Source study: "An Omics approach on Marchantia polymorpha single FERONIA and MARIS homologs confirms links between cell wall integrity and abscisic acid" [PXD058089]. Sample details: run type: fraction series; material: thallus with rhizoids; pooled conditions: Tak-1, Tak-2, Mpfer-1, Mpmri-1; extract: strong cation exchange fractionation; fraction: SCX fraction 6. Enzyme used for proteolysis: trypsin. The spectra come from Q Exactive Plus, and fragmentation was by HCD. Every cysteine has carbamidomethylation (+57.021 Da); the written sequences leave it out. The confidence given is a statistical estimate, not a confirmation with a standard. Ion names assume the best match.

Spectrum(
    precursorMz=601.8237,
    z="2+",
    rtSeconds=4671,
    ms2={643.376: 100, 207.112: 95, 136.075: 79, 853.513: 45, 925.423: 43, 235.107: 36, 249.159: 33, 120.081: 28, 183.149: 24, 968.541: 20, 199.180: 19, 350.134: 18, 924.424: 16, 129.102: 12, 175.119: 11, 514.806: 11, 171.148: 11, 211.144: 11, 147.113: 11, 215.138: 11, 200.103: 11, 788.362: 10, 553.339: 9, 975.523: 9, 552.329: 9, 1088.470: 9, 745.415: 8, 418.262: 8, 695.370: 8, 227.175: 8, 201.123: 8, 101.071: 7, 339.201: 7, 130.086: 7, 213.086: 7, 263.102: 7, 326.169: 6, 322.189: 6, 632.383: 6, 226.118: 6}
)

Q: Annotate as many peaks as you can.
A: y1 147.113 | y4 418.262 | y6 643.376 | y6²⁺ 322.189 | y8 853.513 | y9 968.541 | b2 235.107 | b3 350.134 | y1-H2O 129.102 | y1-NH3 130.086 | y2-NH3 201.123 | a2 207.112 | PI-CO internal 183.149 | PI internal 211.144 | DP internal 213.086 | PQ internal 226.118 | FD internal 263.102 | DPI internal 326.169 | IPQ internal 339.201 | imm(Q) 101.071 | imm(F) 120.081

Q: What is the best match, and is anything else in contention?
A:
1. SFDPIPQLSAK (confidence 0.99)